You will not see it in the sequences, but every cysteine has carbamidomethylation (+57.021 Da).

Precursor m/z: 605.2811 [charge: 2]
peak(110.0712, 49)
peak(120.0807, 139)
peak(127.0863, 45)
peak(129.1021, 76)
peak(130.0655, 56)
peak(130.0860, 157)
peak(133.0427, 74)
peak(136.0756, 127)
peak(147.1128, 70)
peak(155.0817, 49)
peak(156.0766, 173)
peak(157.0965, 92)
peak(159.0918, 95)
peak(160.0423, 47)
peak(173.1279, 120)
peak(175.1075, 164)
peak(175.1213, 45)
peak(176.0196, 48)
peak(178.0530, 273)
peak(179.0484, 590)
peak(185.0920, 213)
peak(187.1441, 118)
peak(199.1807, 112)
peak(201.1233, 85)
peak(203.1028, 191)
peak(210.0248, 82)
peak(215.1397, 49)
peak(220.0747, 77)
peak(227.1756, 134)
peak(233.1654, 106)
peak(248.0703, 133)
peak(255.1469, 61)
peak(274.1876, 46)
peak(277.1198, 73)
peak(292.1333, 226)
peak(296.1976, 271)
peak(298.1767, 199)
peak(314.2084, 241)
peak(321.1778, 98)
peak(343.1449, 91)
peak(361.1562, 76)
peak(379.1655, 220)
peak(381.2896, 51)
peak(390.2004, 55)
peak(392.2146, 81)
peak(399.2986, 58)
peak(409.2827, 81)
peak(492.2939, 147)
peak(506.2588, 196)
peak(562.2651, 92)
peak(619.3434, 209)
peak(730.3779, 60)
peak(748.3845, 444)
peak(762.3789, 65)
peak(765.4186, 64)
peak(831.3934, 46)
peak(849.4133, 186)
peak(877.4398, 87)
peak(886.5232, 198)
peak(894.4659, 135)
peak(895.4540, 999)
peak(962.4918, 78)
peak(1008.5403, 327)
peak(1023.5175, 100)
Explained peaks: [(110.07, "imm. H"), (133.04, "a1"), (136.08, "imm. Y"), (156.08, "y1"), (220.07, "a2"), (248.07, "b2"), (255.15, "y2"), (343.14, "b3-H2O"), (361.16, "b3"), (562.27, "y5"), (762.38, "y7"), (831.39, "y8-H2O"), (849.41, "y8"), (962.49, "y9")]
Match: CSISSLGSYVH (prob. 0.90)
Chemical formula: C51H80N14O18S | Theoretical neutral mass: 1208.5496 Da | Share of listed intensity explained: 15% | Protein match: DNA repair protein RAD50 (Rad50, P70388) | Taxon: Mus musculus | Measured neutral mass: 1208.548 Da

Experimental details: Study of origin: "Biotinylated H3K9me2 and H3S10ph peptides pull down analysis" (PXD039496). The sample was sourced from Mus musculus. The sample: strain: EGFP-SSC cell line; material: spermatogonial stem cell lysate; treatment: H3S10ph peptide bait; time: 48 h differentiation co-culture; extract: biotin-streptavidin peptide pull-down, on-bead digest. The proteins were cleaved with trypsin. Acquisition was done on Orbitrap Fusion Lumos. Fragment peaks have been charge-reduced to 1+ wherever their charge could be determined.